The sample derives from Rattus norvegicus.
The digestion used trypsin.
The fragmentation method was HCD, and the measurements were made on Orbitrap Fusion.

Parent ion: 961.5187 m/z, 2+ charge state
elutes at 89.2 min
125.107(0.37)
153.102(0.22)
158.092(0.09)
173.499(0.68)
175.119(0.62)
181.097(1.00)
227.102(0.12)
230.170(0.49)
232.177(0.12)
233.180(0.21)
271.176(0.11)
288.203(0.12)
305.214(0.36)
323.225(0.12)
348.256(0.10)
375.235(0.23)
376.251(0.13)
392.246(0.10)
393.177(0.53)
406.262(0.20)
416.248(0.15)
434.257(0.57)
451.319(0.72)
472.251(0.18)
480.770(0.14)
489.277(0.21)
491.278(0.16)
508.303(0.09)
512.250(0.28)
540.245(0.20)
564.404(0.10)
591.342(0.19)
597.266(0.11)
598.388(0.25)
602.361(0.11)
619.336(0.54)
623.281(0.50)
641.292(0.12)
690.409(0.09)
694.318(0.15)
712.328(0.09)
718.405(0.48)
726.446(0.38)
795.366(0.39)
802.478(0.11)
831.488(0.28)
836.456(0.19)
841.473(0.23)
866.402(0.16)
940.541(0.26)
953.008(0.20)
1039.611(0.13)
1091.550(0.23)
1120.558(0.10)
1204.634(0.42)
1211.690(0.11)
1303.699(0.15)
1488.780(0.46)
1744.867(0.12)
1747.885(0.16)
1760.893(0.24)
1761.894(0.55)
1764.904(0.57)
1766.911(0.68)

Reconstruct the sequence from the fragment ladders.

The precursor ion (m/z 961.5187, charge 2+) has a neutral mass of 1921.023 Da.

Take water plus a proton (19.018) as the start and read the y series from the C-terminus:
y1 175.119: +156.101 = R
y2 288.203: +113.084 = L/I
y3 375.235: +87.032 = S
y4 489.277: +114.042 = N
y5 602.361: +113.084 = L/I
y7 802.478: +200.117 = maybe L/I + S, or T + V; order not shown
y9 1091.550: +289.072 = maybe C(+57.02) + E; order not shown
y10 1204.634: +113.084 = L/I
y11 1303.699: +99.065 = V
y13 1488.780: +185.081 = maybe A + N, or G + Q; order not shown
Remainder from the last y ion to MH+: 433.25 = E with the terminal +304.21

With a proton (1.007) as the starting point, the b ladder from the N-terminus reads:
b1 434.257: +433.250 = E with the terminal +304.21
b2 491.278: +57.021 = G
b3 619.336: +128.058 = Q
b4 718.405: +99.069 = V
b5 831.488: +113.083 = L/I
b7 1120.558: +289.070 = maybe C(+57.02) + E; order not shown

Combined: [TMTpro]-EGQVL[gap 289.070][gap 200.117]LNSLR. These steps give only the mass of each gap. Each L may be isoleucine.

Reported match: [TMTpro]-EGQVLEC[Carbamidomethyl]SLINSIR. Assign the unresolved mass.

289.070 Da is EC[Carbamidomethyl], whose residues add up to 289.073.
200.117 Da is SL, whose residues add up to 200.116.
Its calculated mass is 1921.026 Da, and the precursor gives 1921.023.

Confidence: 0.99
Assigned peaks:
158.09 → y1-NH3
175.12 → y1
271.18 → y2-NH3
288.20 → y2
305.21 → cleaved tag
375.24 → y3
406.26 → a1
434.26 → b1
472.25 → y4-NH3
489.28 → y4
491.28 → b2
591.34 → a3
602.36 → y5
619.34 → b3
690.41 → a4
718.41 → b4
802.48 → y7
831.49 → b5
953.01 → prec-NH3 2+
1091.55 → y9
1120.56 → b7
1204.63 → y10
1303.70 → y11
1488.78 → y13